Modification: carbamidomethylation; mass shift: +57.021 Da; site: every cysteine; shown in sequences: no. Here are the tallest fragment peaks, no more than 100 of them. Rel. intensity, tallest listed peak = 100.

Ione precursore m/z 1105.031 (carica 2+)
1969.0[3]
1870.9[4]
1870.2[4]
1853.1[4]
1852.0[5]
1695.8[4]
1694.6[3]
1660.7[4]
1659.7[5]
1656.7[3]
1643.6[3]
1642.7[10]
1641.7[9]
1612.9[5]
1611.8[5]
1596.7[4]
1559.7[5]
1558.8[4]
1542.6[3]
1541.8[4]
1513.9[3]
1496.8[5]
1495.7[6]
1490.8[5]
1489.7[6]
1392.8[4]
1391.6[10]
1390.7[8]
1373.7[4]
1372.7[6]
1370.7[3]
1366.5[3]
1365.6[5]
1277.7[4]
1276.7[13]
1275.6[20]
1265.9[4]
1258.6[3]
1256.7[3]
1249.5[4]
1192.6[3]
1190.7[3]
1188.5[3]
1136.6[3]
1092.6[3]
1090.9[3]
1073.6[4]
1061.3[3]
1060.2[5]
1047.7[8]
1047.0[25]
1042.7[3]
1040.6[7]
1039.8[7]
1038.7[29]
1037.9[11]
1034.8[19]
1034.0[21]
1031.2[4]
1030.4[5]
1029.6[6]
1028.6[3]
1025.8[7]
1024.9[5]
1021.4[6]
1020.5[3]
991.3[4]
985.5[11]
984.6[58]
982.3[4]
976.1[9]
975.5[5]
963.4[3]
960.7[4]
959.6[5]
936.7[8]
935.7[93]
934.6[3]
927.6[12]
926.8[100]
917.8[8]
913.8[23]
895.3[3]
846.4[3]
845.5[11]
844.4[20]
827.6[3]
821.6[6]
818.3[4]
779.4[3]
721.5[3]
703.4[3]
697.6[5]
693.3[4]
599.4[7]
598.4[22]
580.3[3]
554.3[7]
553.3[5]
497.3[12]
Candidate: LQPLTS(+79.97)VDSDNDFVTPKPR
Reliability: good, 95%
Alternatives: none in contention
Mods: phosphorylation on S6
Chemical formula: C93H150N25O35P
Theoretical neutral mass: 2208.0464 Da
Matched intensity: 54%
Bond coverage: 13 of 18
From protein: Condensin complex subunit 1 (Ncapd2, Q8K2Z4)
Residues: 1315-1333
Species: Mus musculus
Order not fixed by the main ion series: L1-Q2, L4-T5, P16-R19
Fragment ions:
ion	m/z
y4	497.3
b5	553.3
y5-H2O	580.3
y5	598.4
y5 isotope	599.4
y6	697.6
b6-NH3	703.4
b7-H3PO4	721.5
y7	844.4
y7 isotope	845.5
y16-H2O^2+	926.8
y17-H3PO4^2+ or y16^2+	935.7
y8	959.6
y8 isotope	960.7
y17^2+	984.6
b9	1021.4
y9	1073.6
b10	1136.6
y10	1188.5
y11-NH3	1258.6
y11	1275.6
y11 isotope	1276.7
b12	1365.6
b12 isotope	1366.5
y12-H2O	1372.7
y12-H2O isotope	1373.7
y12	1390.7
y13	1489.7
y13 isotope	1490.8
y14-H3PO4	1558.8
y14-H3PO4 isotope	1559.7
b14	1611.8
b14 isotope	1612.9
y14	1656.7
y15-H3PO4	1659.7
y15-H3PO4 isotope	1660.7
b15-H2O	1694.6
y16	1870.9

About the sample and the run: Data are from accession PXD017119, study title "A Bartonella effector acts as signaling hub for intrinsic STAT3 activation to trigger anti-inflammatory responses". The material is from Mus musculus. Experimental condition: strain: JAWS II; extract: TiO2 phosphopeptide enrichment. The mass spectrometer was LTQ Orbitrap Elite. MS2 resolution: low (0.5 m/z tolerance).